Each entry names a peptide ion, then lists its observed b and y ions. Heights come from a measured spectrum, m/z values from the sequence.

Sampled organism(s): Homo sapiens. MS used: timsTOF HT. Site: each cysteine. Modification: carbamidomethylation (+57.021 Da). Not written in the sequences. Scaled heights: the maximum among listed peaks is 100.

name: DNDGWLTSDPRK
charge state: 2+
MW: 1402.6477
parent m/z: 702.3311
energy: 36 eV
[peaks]
230.077  16 b2
345.104  10 b3
400.267  100 y3
402.126  14 b4
515.294  9 y4
588.205  21 b5
602.326  23 y5
701.289  23 b6
703.373  36 y6
802.337  8 b7
816.457  40 y7
889.369  6 b8
1002.537  18 y8
1004.396  6 b9
1059.558  5 y9
1174.585  4 y10

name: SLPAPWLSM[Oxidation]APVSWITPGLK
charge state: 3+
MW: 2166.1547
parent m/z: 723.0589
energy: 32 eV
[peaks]
317.218  75 y3
414.271  71 y4
549.321  46 y10++
628.403  43 y6
652.345  43 b6
701.874  42 y13++
765.429  62 b7
814.482  63 y7
899.982  88 y16++
901.514  29 y8
999.497  31 b9
1097.635  100 y10

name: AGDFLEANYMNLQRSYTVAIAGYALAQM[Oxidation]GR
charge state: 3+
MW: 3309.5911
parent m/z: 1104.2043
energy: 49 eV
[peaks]
244.093  29 b3
379.176  18 y3
381.700  29 y7++
391.161  12 b4
504.245  16 b5
507.234  61 y4
527.261  17 y10++
578.271  38 y5
583.803  16 y11++
619.322  22 y12++
633.288  58 b6
691.356  43 y6
704.325  26 b7
719.380  22 y14++
762.393  82 y7
800.911  25 y15++
812.383  18 b14++
818.368  44 b8
855.899  26 b15++
922.478  36 y17++
925.456  34 y8
937.431  23 b16++
981.431  10 b9
982.477  100 y9
986.507  24 y18++
987.954  43 b17++
1037.489  33 b18++
1043.049  16 y19++
1053.515  65 y10
1073.007  96 b19++
1100.071  15 y20++
1112.472  9 b10
1129.549  30 b20++
1165.068  38 b21++
1165.591  31 y21++
1166.599  39 y11
1193.578  26 b22++
1226.515  13 b11
1237.636  21 y12
1247.122  26 y22++
1275.110  17 b23++
1304.144  34 y23++
1336.704  28 y13
1339.599  12 b12
1339.662  31 y24++
1367.171  16 b25++
1404.184  35 y25++
1437.752  16 y14
1467.657  13 b13

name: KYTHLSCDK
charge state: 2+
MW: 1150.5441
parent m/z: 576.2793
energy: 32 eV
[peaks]
262.140  15 y2
292.166  24 b2
393.213  19 b3
422.170  19 y3
509.202  100 y4
530.272  22 b4
622.286  51 y5
643.356  20 b5
730.388  15 b6
759.345  40 y6
860.393  72 y7
890.419  26 b7
1005.446  13 b8
1023.456  59 y8

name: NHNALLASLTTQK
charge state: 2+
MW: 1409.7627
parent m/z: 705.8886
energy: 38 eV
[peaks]
252.109  62 b2
366.152  78 b3
376.219  67 y3
437.189  79 b4
477.267  82 y4
550.273  82 b5
590.351  63 y5
663.357  100 b6
677.383  54 y6
734.394  59 b7
748.420  47 y7
821.426  88 b8
861.504  76 y8
974.588  76 y9
1035.558  51 b10
1045.625  55 y10
1136.606  67 b11
1159.668  79 y11

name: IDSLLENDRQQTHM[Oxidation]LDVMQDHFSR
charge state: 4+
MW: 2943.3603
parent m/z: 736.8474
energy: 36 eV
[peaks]
316.150  69 b3
429.234  50 b4
546.278  80 y4
567.753  36 y9++
661.305  53 y5
697.813  45 y11++
789.364  46 y6
900.431  32 b8
920.404  100 y7
944.925  46 y15++
1012.989  25 b17++
1247.584  31 y10

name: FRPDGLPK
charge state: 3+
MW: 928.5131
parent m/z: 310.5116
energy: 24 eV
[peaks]
244.166  21 y2
287.143  36 b5++
304.177  56 b2
391.730  79 y7++
414.271  51 y4
516.257  100 b4
529.298  31 y5
573.278  50 b5
626.351  29 y6

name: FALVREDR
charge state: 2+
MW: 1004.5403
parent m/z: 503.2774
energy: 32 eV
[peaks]
290.146  50 y2
332.197  22 b3
419.188  34 y3
431.265  43 b4
575.290  66 y4
587.366  26 b5
674.358  28 y5
716.409  61 b6
787.442  19 y6
831.436  100 b7
858.479  29 y7

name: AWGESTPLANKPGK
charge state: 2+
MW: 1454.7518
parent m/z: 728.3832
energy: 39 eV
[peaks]
258.124  67 b2
301.187  73 y3
315.145  54 b3
429.282  59 y4
444.188  84 b4
531.220  73 b5
543.325  44 y5
614.362  71 y6
632.267  45 b6
727.446  59 y7
824.499  100 y8
842.404  32 b8
913.441  64 b9
925.547  91 y9
1012.579  44 y10
1141.621  51 y11
1155.579  45 b11
1198.643  38 y12

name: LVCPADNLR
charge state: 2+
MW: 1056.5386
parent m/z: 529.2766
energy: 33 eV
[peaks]
373.190  24 b3
402.246  20 y3
517.273  16 y4
588.310  35 y5
685.363  100 y6
845.393  32 y7
944.462  22 y8